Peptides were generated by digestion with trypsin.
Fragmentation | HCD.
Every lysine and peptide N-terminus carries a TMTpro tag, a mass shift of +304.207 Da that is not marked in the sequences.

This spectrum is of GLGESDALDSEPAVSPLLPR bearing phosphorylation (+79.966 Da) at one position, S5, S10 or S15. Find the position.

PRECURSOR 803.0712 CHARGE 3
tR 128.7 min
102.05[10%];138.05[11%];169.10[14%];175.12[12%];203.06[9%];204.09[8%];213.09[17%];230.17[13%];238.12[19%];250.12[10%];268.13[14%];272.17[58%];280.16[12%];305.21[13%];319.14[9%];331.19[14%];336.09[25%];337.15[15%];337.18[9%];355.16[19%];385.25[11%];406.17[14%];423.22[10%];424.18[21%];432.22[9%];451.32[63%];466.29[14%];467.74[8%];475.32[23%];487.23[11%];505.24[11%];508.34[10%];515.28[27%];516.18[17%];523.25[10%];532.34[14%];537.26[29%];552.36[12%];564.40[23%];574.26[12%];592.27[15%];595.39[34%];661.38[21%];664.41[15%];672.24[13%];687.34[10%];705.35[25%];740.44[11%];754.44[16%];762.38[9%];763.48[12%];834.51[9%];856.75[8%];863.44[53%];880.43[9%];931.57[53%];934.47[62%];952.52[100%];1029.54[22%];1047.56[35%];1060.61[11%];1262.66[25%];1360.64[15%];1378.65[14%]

The site is S15, that is, GLGESDALDSEPAVS[Phospho]PLLPR. A modification at S15 accounts for y_9++ at 515.28, y_6 at 762.38 and b_11 at 1378.65, whereas one at S10 does not. Placement on S15 fits b_6 at 863.44, b_7 at 934.47 and b_8 at 1047.56; placement on S5 does not.

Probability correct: 0.99
Interpreted peaks: b_7 = 934.47 | y_2 = 272.17 | b_6 = 863.44 | y_9-H3PO4 = 931.57 | b_8 = 1047.56 | y_5 = 595.39 | y_9++ = 515.28 | y_12-H3PO4 = 1262.66 | b_2 = 475.32 | y_9 = 1029.54 | b_4 = 661.38 | y_6-H3PO4 = 664.41 | y_12 = 1360.64 | b_3 = 532.34 | y_9-H3PO4++ = 466.29 | internal PA = 169.10 | b_11 = 1378.65 | cleaved tag = 305.21 | y_7-H3PO4 = 763.48 | y_1 = 175.12 | y_3 = 385.25 | y_10-H3PO4 = 1060.61 | imm E = 102.05 | internal SD = 203.06 | y_6 = 762.38 | y_8-H3PO4 = 834.51